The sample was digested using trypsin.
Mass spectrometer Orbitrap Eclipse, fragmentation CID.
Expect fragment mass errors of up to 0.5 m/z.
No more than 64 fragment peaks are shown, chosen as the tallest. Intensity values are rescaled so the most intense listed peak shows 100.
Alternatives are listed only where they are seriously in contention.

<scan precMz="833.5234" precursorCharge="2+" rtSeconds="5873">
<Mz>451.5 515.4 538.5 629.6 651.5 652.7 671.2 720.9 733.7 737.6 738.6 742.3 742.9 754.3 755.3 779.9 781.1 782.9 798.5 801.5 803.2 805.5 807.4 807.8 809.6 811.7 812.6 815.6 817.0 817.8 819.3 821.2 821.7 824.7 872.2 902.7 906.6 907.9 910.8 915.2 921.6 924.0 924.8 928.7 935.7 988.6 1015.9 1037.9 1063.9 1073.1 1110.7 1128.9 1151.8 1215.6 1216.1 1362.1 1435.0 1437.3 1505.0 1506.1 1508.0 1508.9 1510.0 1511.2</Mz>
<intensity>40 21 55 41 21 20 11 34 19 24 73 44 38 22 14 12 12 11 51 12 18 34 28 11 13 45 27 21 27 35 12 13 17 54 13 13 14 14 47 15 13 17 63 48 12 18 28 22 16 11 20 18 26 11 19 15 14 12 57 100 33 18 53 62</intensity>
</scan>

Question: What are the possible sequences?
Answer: [+304.2071]-PLNLSVSLSK[+304.2071] 99%

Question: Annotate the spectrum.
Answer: 451.5 is y1, 515.4 is b2, 538.5 is y2, 629.6 is b3, 651.5 is y3, 738.6 is y4, 811.7 is b5-H2O, 824.7 is prec-H2O^2, 906.6 is y6-H2O, 924.8 is y6, 928.7 is b6, 1015.9 is b7, 1037.9 is y7, 1110.7 is b8-H2O, 1128.9 is b8, 1151.8 is y8

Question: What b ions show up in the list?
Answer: b2, b3, b6, b7 and b8.